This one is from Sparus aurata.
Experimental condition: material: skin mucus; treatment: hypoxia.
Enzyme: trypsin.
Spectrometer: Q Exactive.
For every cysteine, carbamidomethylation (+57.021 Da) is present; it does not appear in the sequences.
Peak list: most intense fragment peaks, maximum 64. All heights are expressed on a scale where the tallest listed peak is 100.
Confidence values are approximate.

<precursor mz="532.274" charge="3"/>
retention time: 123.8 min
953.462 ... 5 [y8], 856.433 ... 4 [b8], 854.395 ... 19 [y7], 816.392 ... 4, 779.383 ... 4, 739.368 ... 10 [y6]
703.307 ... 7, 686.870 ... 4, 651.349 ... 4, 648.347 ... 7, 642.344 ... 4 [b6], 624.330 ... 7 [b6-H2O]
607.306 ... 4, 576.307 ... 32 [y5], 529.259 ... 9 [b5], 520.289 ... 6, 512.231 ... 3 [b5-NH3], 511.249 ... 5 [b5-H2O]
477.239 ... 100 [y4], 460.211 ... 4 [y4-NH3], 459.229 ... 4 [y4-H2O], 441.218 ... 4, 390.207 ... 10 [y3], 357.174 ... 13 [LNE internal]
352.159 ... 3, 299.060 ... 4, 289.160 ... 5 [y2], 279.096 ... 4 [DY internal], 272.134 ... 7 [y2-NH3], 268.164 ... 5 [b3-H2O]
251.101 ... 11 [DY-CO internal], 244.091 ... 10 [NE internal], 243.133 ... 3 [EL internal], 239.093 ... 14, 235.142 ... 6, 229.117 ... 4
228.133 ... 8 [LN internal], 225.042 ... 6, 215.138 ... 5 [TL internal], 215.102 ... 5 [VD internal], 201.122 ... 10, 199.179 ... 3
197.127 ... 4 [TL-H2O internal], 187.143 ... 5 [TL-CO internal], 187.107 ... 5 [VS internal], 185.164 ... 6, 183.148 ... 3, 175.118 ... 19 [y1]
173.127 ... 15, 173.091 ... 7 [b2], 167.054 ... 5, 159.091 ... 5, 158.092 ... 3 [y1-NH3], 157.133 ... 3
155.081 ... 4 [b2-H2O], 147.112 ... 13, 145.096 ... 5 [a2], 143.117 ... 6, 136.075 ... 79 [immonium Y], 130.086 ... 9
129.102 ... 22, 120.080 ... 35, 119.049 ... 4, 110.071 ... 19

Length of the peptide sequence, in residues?
Peptide length = 14 residues.

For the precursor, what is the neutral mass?
The m/z less the proton mass (1.00728), all multiplied by 3, is 1593.800 Da.

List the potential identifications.
ATLNELVDYVSTNR (99%)